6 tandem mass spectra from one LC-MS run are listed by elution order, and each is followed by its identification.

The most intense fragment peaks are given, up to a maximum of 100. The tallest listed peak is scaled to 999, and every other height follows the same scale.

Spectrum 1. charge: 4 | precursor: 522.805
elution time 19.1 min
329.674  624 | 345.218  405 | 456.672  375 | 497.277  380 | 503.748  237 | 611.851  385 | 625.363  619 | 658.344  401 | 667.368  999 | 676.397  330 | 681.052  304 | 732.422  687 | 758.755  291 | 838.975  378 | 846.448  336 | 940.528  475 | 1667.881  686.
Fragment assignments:
345.218 → y_3
658.344 → y_6
329.674 → y_6^2
940.528 → y_9
611.851 → y_12^2
732.422 → y_14^2
838.975 → y_16^2
625.363 → b_6
667.368 → y_13-17^2
Sequences that fit:
#1 KPSVNVIQGPKPGKPTDLGR: 0.90
Modified residues: none
Intensity explained: 63%
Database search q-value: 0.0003
Order not shown by the fragments: K1-V4, N5-V6, I7-Q8, G9-K11, P12-K14, P15-D17, L18-R20

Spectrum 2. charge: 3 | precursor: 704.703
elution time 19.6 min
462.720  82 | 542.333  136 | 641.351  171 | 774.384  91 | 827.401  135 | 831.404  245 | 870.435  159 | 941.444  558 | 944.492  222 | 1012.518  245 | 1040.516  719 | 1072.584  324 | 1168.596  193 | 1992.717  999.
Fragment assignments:
542.333 → y_5
831.404 → y_7
944.492 → y_8
1072.584 → y_9
827.401 → b_7
941.444 → b_8
1040.516 → b_9
641.351 → b_11^2
1012.518 → a_9
Sequences that fit:
#1 VVRDENNNVKLEC(cam)PAINK: 0.90
Modified residues: carbamidomethylation on C13
Intensity explained: 64%
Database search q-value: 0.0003
Order not shown by the fragments: V1-N7, E12-C13, P14-K18

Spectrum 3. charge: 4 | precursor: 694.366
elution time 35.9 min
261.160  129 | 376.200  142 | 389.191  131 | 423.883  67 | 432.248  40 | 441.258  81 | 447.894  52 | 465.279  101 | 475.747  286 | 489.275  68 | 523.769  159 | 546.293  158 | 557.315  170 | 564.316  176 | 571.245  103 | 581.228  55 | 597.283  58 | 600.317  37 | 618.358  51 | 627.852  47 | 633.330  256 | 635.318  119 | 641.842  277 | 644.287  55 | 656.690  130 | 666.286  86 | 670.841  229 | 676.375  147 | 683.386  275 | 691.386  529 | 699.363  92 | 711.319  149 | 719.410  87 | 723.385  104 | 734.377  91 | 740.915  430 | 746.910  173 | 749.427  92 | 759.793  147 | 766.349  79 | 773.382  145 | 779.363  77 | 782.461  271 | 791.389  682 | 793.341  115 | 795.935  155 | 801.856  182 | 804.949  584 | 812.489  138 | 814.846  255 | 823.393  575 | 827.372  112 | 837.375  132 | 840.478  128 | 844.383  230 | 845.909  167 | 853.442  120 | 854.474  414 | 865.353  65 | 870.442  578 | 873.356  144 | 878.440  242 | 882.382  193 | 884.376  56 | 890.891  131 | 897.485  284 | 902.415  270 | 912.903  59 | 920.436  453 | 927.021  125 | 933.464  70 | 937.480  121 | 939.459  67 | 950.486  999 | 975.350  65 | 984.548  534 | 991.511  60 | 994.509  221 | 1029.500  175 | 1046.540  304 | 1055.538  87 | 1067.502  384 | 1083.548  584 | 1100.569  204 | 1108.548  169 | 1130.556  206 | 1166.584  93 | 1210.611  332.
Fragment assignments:
261.160 → y_2
489.275 → y_4
546.293 → y_5
633.330 → y_6
734.377 → y_7
791.389 → y_8
920.436 → y_9
1067.502 → y_10
1166.584 → y_11
1046.540 → y_20^2
441.258 → b_4
683.386 → b_6
782.461 → b_7
897.485 → b_8
1083.548 → b_10
641.842 → b_12^2
691.386 → b_13^2
740.915 → b_14^2
804.949 → b_15^2
854.474 → b_16^2
773.382 → y_8-18
902.415 → y_9-18
937.480 → b_9-17
795.935 → b_15-18^2
Sequences that fit:
#1 RGQVLEVDGEKAVVQVFEGTSGIDNK: 0.99
Modified residues: none
Intensity explained: 40%
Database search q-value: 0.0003
Order not shown by the fragments: R1-V4, L5-E6, G9-E10, K11-A12, I23-D24, N25-K26

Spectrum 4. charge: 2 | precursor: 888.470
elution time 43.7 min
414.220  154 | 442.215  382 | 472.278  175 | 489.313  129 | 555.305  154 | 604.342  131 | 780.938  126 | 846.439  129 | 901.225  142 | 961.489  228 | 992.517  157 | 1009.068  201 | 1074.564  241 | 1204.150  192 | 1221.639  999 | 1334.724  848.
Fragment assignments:
489.313 → y_5
604.342 → y_6
961.489 → y_9
1074.564 → y_10
1221.639 → y_11
1334.724 → y_12
442.215 → b_4
555.305 → b_5
472.278 → y_5-17
414.220 → a_4
Sequences that fit:
#1 APC(cam)IIFIDEIDAIGTK: 0.90
Modified residues: carbamidomethylation on C3
Intensity explained: 78%
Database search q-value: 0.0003
Order not shown by the fragments: A1-I4, D8-I10, A12-K16

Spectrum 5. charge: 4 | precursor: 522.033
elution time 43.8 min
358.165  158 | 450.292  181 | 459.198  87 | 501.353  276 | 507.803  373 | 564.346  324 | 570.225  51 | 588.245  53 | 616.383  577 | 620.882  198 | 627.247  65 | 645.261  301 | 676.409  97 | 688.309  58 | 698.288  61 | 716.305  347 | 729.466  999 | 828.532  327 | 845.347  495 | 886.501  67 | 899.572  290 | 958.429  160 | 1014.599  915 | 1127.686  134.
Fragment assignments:
501.353 → y_4
616.383 → y_5
729.466 → y_6
828.532 → y_7
899.572 → y_8
450.292 → y_8^2
1014.599 → y_9
507.803 → y_9^2
1127.686 → y_10
564.346 → y_10^2
620.882 → y_11^2
459.198 → b_4
588.245 → b_5
645.261 → b_6
716.305 → b_7
845.347 → b_8
958.429 → b_9
676.409 → y_12-18^2
627.247 → b_6-18
698.288 → b_7-18
688.309 → a_7
Sequences that fit:
#1 GHYTEGAELIDAVLDVVRK: 0.98
Modified residues: none
Intensity explained: 96%
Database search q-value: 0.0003
Order not shown by the fragments: G1-T4, V16-K19

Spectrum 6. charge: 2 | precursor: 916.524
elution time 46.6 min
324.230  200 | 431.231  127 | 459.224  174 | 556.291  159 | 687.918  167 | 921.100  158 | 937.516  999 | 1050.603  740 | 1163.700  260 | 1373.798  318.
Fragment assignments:
937.516 → y_8
1050.603 → y_9
1163.700 → y_10
1373.798 → y_12
459.224 → b_4
556.291 → b_5
431.231 → a_4
324.230 → LPL internal
Sequences that fit:
#1 (pyro)-QSFLPLILPINHDTLK: 0.90
Modified residues: cyclisation to pyroglutamate on the N-terminus
Intensity explained: 90%
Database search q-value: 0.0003
Order not shown by the fragments: Q1-L4, P9-K16

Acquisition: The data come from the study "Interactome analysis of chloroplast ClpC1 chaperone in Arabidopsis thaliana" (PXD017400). The sample was taken from Arabidopsis thaliana. Digestion: trypsin. The peptides were measured on Q Exactive.